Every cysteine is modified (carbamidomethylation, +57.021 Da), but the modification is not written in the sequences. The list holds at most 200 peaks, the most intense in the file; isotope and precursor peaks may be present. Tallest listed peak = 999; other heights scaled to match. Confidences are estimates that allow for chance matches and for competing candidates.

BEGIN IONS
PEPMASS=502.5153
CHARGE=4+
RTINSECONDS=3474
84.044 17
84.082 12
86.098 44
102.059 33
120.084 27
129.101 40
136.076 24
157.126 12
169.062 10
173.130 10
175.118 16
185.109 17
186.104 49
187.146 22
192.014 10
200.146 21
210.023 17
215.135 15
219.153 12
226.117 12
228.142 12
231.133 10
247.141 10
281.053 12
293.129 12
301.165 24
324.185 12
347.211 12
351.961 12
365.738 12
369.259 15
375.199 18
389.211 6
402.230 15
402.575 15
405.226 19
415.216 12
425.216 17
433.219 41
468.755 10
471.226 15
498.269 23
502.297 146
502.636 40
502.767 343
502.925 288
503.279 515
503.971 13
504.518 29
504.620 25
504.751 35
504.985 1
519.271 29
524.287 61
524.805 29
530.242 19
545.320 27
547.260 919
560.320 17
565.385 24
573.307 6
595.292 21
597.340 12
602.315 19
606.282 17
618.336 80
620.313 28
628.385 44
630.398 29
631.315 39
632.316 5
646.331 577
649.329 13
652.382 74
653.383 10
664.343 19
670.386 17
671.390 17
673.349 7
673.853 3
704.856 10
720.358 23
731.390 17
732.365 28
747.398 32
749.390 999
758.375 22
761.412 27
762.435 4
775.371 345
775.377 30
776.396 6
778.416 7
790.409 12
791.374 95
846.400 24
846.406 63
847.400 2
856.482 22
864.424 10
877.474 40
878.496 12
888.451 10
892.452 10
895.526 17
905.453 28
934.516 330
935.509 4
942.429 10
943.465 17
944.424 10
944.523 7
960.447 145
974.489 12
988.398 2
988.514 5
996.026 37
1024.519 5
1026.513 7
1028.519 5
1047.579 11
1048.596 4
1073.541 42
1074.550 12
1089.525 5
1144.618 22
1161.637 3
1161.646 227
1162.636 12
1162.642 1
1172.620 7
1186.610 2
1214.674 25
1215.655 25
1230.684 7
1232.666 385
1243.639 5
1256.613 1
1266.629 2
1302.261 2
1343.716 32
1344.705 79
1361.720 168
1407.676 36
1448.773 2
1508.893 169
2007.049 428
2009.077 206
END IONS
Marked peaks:
- imm. E-H2O, 84.04
- imm. L/I, 86.10
- imm. Y, 136.08
- y1+, 175.12
- internal-PQ, 226.12
- y6++, 375.20
- a3+, 405.23
- b3-H2O+, 415.22
- y3+, 425.22
- b3+, 433.22
- y4+, 524.29
- b4-NH3+, 530.24
- b4+, 547.26
- a5+, 618.34
- b5+, 646.33
- y6-H2O+, 731.39
- y6-NH3+, 732.37
- y6+, 749.39
- b6+, 775.37
- b7+, 846.41
- y7+, 877.47
- y8+, 934.52
- b8-H2O+, 942.43
- b8+, 960.45
- y9+, 1047.58
- b9+, 1073.54
- b9+ M+1, 1074.55
- y10-NH3+, 1144.62
- y10+, 1161.65
- y10+ M+1, 1162.64
- y11-H2O+, 1214.67
- y11-NH3+, 1215.66
- y11+, 1232.67
- y12-H2O+, 1343.72
- y12-NH3+, 1344.71
- y12+, 1361.72
Potential peptides: {"REFNVEANIGKPQVSYR": "99%"}
Mods: none | Calculated monoisotopic mass: 2006.0334 Da | Mass error: -0.6 ppm | Explained intensity: 56% | Backbone bonds with an ion: 12 of 16 | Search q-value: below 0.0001 | Source protein: Elongation factor G (fusA, Q3K5Y5) | Residues: 476-492 | Organism: Pseudomonas fluorescens

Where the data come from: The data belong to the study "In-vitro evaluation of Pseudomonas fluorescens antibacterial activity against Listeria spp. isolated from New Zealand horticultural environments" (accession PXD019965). Biological source: Pseudomonas fluorescens. Proteolysis was carried out with trypsin. Instrument for these spectra: TripleTOF 6600.